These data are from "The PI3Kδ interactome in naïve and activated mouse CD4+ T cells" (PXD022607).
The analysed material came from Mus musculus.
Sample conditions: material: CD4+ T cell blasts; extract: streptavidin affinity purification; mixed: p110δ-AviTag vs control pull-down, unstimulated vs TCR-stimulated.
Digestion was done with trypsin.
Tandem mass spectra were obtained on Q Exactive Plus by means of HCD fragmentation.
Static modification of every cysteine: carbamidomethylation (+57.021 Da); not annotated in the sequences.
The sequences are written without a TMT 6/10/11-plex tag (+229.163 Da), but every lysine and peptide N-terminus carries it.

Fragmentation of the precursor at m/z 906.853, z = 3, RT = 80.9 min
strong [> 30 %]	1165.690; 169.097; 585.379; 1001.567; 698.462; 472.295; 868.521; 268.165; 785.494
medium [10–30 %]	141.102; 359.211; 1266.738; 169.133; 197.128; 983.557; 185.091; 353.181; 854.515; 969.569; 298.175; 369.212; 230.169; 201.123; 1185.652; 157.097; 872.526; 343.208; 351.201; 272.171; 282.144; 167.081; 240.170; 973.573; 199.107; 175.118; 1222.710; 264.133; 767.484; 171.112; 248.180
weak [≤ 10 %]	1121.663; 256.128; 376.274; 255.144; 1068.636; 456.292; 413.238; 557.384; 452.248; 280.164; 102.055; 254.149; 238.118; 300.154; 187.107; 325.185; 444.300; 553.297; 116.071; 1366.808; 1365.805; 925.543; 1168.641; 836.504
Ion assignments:
mz,ion
102.055,immonium E
141.102,int PA-CO
157.097,int PS-CO
167.081,int PS-H2O
169.097,int PA
169.133,int PV-CO
171.112,int AV
175.118,y1
185.091,int PS
197.128,int PV
199.107,int TP
201.123,int LS
230.169,tag ion
238.118,int SPA-H2O
255.144,y2-NH3
256.128,int SPA
264.133,int PSP-H2O
268.165,int PAV
272.171,y2
280.164,int VTP-H2O
282.144,int PSP
298.175,int VTP
300.154,int TPT
343.208,y3
353.181,int PSPA
359.211,b1
369.212,int PAVT
413.238,int PTTL
444.300,a2
452.248,int PSPAV
456.292,y4
472.295,b2
553.297,int PSPAVT
557.384,a3
585.379,b3
698.462,b4
767.484,b5-H2O
785.494,b5
854.515,b6-H2O
868.521,y8
872.526,b6
969.569,y9
973.573,a7
983.557,b7-H2O
1001.567,b7
1068.636,y10
1165.690,y11
1185.652,b9
1266.738,y12
1365.805,y13
1366.808,y13+i
Proposed sequence: ELILSSEPSPAVTPVTPTTLIAPR (0.99)
Molecular formula: C120[13C]4H209N28[15N]O38
Matched intensity: 91%
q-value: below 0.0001
Organism: Mus musculus
Neutral mass: 2717.537 Da
Order not fixed by the main ion series: P8-S9, P10-A11, P17-L20